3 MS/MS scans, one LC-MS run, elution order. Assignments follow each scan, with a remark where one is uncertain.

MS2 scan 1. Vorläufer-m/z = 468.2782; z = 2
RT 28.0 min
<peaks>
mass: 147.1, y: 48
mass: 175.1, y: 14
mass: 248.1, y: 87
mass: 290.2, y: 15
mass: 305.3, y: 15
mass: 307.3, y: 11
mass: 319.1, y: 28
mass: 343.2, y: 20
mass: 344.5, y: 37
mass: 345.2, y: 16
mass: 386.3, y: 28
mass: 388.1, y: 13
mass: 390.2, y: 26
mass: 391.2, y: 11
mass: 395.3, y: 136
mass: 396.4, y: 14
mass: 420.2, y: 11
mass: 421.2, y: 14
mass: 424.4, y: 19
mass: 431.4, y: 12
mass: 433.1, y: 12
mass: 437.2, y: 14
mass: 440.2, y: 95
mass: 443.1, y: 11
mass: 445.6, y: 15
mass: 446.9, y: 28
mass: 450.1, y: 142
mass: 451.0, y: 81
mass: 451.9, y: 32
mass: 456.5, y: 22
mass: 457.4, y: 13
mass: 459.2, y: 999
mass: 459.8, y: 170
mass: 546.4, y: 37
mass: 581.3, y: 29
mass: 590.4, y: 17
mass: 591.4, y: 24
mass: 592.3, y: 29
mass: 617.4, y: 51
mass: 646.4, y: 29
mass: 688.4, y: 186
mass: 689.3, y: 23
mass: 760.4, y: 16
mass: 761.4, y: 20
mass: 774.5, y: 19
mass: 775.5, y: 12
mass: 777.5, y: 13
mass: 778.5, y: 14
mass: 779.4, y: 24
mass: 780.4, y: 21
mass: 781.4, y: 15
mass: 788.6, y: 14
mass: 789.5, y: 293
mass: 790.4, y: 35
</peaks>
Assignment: (+304.21)-AAVAATQ - toss-up, 55%
Measured neutral mass: 934.542 Da
Labelled peaks: {"y1": 147.1, "y2": 248.1, "y3": 319.1, "y4": 390.2, "b3": 546.4, "b4": 617.4, "b5": 688.4, "b6": 789.5, "prec-H2O++": 459.2, "b5 M+1": 689.3, "b6 M+1": 790.4}

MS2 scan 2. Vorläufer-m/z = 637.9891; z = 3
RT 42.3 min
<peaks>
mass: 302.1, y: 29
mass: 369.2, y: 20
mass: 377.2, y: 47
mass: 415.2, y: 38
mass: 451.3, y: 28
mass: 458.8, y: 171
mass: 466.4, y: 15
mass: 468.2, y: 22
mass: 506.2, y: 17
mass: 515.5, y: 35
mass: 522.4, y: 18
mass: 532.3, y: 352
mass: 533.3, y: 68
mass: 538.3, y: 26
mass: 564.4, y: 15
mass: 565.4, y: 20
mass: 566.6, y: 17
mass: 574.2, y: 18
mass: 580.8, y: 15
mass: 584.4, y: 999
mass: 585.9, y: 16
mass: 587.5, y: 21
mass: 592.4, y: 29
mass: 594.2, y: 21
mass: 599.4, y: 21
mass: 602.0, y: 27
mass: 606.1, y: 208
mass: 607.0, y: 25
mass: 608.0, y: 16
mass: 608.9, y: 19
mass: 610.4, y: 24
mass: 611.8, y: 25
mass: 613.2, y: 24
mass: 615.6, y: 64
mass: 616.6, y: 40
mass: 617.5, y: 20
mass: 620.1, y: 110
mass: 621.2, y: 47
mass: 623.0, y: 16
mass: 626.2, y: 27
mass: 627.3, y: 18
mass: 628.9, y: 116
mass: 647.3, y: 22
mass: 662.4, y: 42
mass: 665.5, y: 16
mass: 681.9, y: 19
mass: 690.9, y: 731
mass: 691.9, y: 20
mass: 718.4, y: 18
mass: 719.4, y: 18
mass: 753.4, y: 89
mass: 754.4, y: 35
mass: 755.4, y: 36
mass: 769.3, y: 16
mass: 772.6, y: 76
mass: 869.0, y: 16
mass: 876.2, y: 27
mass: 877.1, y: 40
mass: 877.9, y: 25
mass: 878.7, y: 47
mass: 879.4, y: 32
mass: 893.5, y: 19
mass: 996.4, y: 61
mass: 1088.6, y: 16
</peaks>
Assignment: (+304.21)-ARPATDSFDDYPPR - long shot, 25%
Measured neutral mass: 1910.945 Da
Labelled peaks: {"y4": 532.3, "y5": 647.3, "y8": 996.4, "b6++": 458.8, "b11++": 772.6, "y12++ or b10++": 690.9, "y4 M+1": 533.3}

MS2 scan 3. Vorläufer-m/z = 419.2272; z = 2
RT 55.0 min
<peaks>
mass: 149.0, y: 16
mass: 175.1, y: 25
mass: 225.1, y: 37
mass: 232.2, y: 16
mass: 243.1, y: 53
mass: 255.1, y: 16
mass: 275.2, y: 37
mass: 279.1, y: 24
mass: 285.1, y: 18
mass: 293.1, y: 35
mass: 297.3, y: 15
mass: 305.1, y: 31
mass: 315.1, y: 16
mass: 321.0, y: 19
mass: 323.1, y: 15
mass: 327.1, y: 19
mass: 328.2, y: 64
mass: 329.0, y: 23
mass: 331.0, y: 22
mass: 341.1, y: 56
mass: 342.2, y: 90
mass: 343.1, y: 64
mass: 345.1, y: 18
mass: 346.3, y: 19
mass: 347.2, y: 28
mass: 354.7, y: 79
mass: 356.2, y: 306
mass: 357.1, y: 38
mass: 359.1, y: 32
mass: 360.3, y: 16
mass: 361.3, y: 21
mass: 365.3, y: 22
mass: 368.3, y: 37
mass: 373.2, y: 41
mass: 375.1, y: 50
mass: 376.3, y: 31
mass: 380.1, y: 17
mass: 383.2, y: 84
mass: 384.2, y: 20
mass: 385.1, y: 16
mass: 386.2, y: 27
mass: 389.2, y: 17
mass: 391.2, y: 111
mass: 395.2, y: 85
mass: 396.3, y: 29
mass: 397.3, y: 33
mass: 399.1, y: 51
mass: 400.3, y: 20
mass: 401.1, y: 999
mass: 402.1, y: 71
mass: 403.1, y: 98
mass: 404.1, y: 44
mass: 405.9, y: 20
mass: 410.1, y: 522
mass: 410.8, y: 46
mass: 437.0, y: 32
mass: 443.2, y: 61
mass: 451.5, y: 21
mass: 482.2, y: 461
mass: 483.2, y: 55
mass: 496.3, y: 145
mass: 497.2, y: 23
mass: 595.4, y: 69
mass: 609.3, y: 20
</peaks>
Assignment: (+42.01)-SLLGSYR - toss-up, 40%
Measured neutral mass: 836.440 Da
Labelled peaks: {"y1": 175.1, "y4": 482.2, "y5": 595.4, "b2": 243.1, "b3": 356.2, "b2-H2O": 225.1, "b4-H2O": 395.2, "a3": 328.2, "prec-H2O++": 410.1, "b3 M+1": 357.1, "b4-H2O M+1": 396.3, "y4 M+1": 483.2}

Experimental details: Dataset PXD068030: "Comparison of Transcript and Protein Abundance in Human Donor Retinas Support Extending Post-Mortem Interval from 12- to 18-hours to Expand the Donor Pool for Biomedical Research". Sample source (organism): Homo sapiens. Sample details: material: retina (macular punch inferior to fovea); mixed in multiplex: post-mortem interval 12 h and 18 h, 7 donors; fraction: high pH fraction 17% acetonitrile. Protein cleavage by trypsin. For these measurements the instrument was Orbitrap Eclipse and fragmentation was done by CID. Expect fragment mass errors of up to 0.5 m/z.